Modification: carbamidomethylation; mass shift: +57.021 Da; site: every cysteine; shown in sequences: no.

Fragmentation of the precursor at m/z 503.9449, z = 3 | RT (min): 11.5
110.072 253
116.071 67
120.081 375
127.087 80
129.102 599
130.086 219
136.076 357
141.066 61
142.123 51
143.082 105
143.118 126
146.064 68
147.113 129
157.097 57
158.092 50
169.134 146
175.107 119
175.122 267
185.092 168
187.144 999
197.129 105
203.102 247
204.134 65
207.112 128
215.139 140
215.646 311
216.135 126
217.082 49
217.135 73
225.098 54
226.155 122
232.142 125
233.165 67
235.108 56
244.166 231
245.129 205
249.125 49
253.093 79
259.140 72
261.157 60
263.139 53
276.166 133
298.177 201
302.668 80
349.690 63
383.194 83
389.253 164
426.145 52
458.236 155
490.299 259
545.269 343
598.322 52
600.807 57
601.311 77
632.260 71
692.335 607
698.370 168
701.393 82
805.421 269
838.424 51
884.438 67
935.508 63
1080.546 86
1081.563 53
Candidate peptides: {"TISKPVADPS[Formyl]ELPK": 0.85}
Modified residues: formylation on S10
Elemental formula: C67H112N16O23
Share of listed intensity explained: 31%
Cleavages seen: 7 of 13
Source protein: Glutamine synthetase (LOC100842712, I1J2T4)
Protein positions: 97-110
Precursor neutral mass: 1508.813 Da
Fragment matches: a2 (187.144), y1-H2O (129.102), y2 (244.166), y1-NH3 (130.086), y6 (698.370), b2 (215.139), y1 (147.113), y2-H2O (226.155), b2-H2O (197.129), y10 (1080.546), PVAD internal (383.194), y5 (601.311), y8 (884.438), y6++ (349.690)

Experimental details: Origin (species): Brachypodium distachyon. Digest: trypsin. Note that the data were acquired on Q Exactive HF with HCD fragmentation.